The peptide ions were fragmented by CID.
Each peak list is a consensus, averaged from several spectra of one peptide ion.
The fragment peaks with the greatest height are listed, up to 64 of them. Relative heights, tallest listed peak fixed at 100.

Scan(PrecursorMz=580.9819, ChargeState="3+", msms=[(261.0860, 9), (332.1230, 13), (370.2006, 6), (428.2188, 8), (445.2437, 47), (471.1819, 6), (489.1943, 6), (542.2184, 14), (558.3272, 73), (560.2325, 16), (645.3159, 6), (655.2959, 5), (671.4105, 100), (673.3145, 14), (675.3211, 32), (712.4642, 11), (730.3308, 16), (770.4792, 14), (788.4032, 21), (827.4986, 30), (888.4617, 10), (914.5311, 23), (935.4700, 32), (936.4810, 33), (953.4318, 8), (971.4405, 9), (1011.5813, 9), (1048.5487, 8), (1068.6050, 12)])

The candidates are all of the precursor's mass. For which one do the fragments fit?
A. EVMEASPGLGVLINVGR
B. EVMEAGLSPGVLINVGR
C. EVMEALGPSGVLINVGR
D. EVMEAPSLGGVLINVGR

C - EVMEALGPSGVLINVGR. Matching the b and y ions to the spectrum gives 8 for A, 10 for B, 13 for C and 8 for D.

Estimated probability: 0.99
Matched peaks:
y6	671.4105
y5	558.3272
y4	445.2437
y8	827.4986
y9	914.5311
b5	560.2325
b7	730.3308
y7	770.4792
b6	673.3145
b5-H2O	542.2184
MEA internal	332.1230
y11	1068.6050
ME internal	261.0860
y10	1011.5813
b10	971.4405
y4-NH3	428.2188
b10-H2O	953.4318
a6	645.3159
b4	489.1943
b4-H2O	471.1819